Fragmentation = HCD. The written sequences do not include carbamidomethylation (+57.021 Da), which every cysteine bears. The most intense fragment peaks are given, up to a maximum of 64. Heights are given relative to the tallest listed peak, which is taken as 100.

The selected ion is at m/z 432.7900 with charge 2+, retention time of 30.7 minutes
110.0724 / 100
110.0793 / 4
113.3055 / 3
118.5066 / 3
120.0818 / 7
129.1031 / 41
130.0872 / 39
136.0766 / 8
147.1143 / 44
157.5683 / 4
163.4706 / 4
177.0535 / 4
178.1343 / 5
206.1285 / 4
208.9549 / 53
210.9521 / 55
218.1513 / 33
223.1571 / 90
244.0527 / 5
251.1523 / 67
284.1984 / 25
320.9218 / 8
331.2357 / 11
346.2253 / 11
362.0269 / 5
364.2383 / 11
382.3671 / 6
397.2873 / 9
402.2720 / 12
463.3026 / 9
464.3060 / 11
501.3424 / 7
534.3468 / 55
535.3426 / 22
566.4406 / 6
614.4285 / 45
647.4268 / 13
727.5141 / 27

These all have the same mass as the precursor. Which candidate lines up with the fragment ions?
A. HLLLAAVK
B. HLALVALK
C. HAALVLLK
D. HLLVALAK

Option D.

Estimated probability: 99%
Matched peaks:
- 147.1143: y1+
- 218.1513: y2+
- 331.2357: y3+
- 402.2720: y4+
- 501.3424: y5+
- 614.4285: y6+
- 727.5141: y7+
- 251.1523: b2+
- 364.2383: b3+
- 463.3026: b4+
- 534.3468: b5+
- 647.4268: b6+
- 129.1031: y1-H2O+
- 130.0872: y1-NH3+
- 346.2253: b3-H2O+
- 223.1571: a2+
- 284.1984: internal-LVA
- 110.0724: imm(H)